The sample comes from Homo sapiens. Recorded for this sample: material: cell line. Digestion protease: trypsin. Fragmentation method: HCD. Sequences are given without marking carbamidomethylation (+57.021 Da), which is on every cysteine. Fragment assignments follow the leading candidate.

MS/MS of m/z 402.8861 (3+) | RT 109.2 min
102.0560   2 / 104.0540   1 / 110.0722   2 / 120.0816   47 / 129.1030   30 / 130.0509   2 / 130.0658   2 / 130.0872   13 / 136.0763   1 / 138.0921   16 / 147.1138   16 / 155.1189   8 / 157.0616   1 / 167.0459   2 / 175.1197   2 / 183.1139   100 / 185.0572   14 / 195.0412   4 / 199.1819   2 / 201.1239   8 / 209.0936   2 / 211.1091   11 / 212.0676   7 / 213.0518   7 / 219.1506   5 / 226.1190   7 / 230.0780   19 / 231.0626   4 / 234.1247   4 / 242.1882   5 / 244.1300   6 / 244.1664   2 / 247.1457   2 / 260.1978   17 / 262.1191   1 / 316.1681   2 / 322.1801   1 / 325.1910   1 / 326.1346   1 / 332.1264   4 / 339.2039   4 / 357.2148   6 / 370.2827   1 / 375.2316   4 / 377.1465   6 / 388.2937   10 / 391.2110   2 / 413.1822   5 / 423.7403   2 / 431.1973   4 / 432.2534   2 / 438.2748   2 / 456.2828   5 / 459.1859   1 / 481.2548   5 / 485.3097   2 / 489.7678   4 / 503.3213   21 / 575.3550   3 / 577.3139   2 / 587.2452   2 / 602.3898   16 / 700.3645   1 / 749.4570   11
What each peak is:
ion	m/z
a1	102.0560
F immonium	120.0816
y1-18	129.1030
y1-17	130.0872
y1	147.1138
a2	201.1239
b2-18	211.1091
y2-18	242.1882
y2	260.1978
b3-18	326.1346
int(DKL)	357.2148
y3-18	370.2827
y6^2+	375.2316
int(DNF)	377.1465
y3	388.2937
y7-17^2+	423.7403
y7^2+	432.2534
int(VDKL)	456.2828
y8-17^2+	481.2548
y4-18	485.3097
y8^2+	489.7678
y4	503.3213
b5-18	587.2452
y5	602.3898
y6	749.4570
Candidates:
1) EVDNFVDKLK, 0.99
Mods: none; Chemical formula: C54H87N13O18; Monoisotopic mass: 1205.6292 Da; Error: +6.0 ppm; Matched intensity: 49%; Bonds covered: 8 of 9; Protein match: Coatomer subunit delta (ARCN1, P48444); Location: 234-243; Measured neutral mass: 1205.636 Da